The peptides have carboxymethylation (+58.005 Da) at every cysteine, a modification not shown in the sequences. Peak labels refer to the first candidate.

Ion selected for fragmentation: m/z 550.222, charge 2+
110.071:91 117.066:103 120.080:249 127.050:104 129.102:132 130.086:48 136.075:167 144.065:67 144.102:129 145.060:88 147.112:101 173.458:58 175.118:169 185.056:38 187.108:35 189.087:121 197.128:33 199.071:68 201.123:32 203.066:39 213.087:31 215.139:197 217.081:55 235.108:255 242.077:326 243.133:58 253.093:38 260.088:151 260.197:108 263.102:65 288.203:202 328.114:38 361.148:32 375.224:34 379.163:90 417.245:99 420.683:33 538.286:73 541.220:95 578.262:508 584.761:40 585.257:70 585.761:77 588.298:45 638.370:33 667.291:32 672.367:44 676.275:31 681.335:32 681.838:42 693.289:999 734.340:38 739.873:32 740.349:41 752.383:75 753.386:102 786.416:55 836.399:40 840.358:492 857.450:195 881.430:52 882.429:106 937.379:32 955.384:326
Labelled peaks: 175.12 is y1 | 288.20 is y2 | 417.25 is y3 | 578.26 is y4 | 693.29 is y5 | 840.36 is y6 | 420.68 is y6^2+ | 955.38 is y7 | 145.06 is b2 | 260.09 is b3 | 937.38 is y7-H2O | 127.05 is b2-H2O | 242.08 is b3-H2O | 117.07 is a2 | 541.22 is precursor-H2O^2+ | 185.06 is SD-H2O internal | 203.07 is SD internal | 215.14 is EL-CO internal | 235.11 is DF-CO internal | 243.13 is EL internal | 263.10 is DF internal | 120.08 is imm F
Possible peptides:
#1 GSDFDCELR 99%
Modified residues: only the fixed ones
Molecular formula: C44H66N12O19S
Theoretical neutral mass: 1098.4288 Da
Intensity explained: 63%
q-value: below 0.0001
Neutral mass: 1098.429 Da

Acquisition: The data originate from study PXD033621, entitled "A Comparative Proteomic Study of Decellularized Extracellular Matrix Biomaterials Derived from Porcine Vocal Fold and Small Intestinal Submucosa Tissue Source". The sample analysed here came from Sus scrofa. Recorded for this sample: material: vocal fold; treatment: native (not decellularized). Protein digestion was performed with trypsin. The measurements were made on Orbitrap Fusion.